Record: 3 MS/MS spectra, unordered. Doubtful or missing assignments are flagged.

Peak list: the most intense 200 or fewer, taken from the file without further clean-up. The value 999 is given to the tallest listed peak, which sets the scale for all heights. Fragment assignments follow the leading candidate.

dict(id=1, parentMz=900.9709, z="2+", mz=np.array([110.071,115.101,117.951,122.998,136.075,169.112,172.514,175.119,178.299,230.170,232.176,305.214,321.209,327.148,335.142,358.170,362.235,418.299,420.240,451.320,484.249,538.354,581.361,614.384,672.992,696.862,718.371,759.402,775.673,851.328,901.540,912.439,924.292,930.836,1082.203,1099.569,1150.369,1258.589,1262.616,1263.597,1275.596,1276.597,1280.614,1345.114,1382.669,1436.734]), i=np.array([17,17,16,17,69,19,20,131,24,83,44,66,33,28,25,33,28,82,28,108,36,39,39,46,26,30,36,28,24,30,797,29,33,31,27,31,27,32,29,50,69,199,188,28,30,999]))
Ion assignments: nothing assigned
First choice: none found

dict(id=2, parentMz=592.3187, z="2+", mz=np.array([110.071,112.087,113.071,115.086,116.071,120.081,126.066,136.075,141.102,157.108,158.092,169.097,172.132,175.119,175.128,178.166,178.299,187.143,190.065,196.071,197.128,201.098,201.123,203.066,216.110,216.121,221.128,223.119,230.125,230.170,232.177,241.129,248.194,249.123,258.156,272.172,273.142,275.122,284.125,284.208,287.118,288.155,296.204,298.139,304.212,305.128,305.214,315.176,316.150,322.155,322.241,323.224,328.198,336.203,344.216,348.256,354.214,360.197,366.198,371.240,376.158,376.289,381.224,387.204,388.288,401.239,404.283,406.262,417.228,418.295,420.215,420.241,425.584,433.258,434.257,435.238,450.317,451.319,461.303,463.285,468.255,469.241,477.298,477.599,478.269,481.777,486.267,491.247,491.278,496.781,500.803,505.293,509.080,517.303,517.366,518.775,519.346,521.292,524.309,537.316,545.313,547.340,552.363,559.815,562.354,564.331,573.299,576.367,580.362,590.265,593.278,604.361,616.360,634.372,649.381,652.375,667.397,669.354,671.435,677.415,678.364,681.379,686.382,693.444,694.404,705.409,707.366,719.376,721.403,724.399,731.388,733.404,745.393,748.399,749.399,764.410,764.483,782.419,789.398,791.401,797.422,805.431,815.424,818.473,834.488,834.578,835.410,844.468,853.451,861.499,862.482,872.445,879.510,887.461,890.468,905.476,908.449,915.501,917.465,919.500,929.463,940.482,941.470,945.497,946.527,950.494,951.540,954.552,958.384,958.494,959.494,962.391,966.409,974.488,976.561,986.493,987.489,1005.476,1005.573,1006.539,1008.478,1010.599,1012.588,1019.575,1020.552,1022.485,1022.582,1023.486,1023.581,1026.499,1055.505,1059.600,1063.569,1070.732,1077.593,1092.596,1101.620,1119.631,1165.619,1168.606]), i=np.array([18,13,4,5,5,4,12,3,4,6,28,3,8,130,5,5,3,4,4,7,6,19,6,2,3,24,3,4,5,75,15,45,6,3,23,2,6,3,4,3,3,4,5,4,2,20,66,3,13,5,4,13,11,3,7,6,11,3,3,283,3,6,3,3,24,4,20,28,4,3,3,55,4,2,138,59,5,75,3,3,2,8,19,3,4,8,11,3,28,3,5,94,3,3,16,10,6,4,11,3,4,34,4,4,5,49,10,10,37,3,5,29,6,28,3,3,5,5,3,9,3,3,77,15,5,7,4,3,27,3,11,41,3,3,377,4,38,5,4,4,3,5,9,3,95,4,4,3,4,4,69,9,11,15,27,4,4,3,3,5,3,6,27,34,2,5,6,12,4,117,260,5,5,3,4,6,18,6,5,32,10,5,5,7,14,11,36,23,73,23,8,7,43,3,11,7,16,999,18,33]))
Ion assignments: 112.087 is R-NH3 immonium | 157.108 is y1-H2O | 158.092 is y1-NH3 | 175.119 is y1 | 258.156 is y2-CH4SO | 298.139 is int(LSD-H2O) | 305.128 is y2-NH3 | 305.214 is intact tag | 316.150 is int(LSD) | 322.155 is y2 | 371.240 is y3-CH4SO | 406.262 is a1 | 417.228 is y3-H2O | 434.257 is b1 | 435.238 is y3 | 486.267 is y4-CH4SO | 519.346 is a2 | 547.340 is b2 | 573.299 is y5-CH4SO | 616.360 is b3-H2O | 634.372 is b3 | 686.382 is y6-CH4SO | 721.403 is a4 | 731.388 is b4-H2O | 749.399 is b4 | 834.488 is a5 | 844.468 is b5-H2O | 862.482 is b5
First choice: (tmtpro)-ELSDIM(ox)R
Match probability: 0.80
Next best: other, 0.20

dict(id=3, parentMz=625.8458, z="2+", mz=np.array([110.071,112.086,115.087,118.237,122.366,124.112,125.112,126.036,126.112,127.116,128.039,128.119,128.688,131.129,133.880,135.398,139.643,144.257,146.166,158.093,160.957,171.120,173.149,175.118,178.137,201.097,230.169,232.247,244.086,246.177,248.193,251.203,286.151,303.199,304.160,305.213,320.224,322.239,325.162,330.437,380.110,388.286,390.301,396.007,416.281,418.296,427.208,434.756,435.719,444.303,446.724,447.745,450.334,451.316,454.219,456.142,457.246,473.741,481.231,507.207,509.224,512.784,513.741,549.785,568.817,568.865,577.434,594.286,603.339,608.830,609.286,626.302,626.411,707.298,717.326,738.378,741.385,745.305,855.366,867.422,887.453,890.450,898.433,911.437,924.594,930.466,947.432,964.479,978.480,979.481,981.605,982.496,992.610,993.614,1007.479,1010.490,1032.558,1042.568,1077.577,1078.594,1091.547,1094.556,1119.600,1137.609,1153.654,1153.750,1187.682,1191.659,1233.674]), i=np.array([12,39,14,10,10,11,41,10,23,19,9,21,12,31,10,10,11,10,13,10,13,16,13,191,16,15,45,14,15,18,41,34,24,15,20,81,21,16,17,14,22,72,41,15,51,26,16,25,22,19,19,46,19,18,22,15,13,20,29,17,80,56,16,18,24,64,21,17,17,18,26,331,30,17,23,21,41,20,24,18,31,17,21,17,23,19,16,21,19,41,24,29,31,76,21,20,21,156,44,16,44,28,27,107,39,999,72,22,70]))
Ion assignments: nothing assigned
First choice: not identified

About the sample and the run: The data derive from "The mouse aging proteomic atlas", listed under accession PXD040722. This one is from Mus musculus. Cleavage enzyme: trypsin. The spectra were recorded on Orbitrap Fusion Lumos.